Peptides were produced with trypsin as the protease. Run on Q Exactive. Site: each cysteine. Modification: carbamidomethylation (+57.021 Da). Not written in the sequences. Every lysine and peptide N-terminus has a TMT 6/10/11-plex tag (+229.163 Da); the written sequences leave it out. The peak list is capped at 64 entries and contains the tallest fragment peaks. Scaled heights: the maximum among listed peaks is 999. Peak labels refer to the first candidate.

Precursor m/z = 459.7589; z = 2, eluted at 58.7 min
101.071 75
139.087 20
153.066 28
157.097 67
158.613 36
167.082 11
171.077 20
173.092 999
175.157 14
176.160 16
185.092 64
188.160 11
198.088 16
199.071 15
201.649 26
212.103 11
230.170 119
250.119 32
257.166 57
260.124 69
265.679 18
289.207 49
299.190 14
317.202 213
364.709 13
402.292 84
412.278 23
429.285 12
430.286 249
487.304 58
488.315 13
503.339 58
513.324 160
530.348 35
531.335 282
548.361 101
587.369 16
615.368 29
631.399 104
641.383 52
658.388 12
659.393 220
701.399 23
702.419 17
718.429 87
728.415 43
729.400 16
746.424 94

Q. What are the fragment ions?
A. y2 +PG 173.092, y3 +S 260.124, b1 +S 317.202, b2 +L 430.286, b3 +T 531.335, b4 +Q 659.393, b5 +S 746.424, b2-H2O 412.278, b3-H2O 513.324, b4-H2O 641.383, b5-H2O 728.415, b5-NH3 729.400, a1 289.207, a2 402.292, a3 503.339, a4 631.399, a5 718.429, internal SP-CO 157.097, internal SP-H2O 167.082, internal SP 185.092, immonium Q 101.071, intact tag 230.170

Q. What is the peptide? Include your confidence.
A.
1) SLTQSPG: very likely

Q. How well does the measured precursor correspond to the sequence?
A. m/z (calc) = 459.7583; error = +1.2 ppm.

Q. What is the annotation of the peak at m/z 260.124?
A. What appears at m/z 260.124 is y3, namely the last 3 residues (SPG), charge 1+.

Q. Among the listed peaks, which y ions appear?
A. y2 and y3.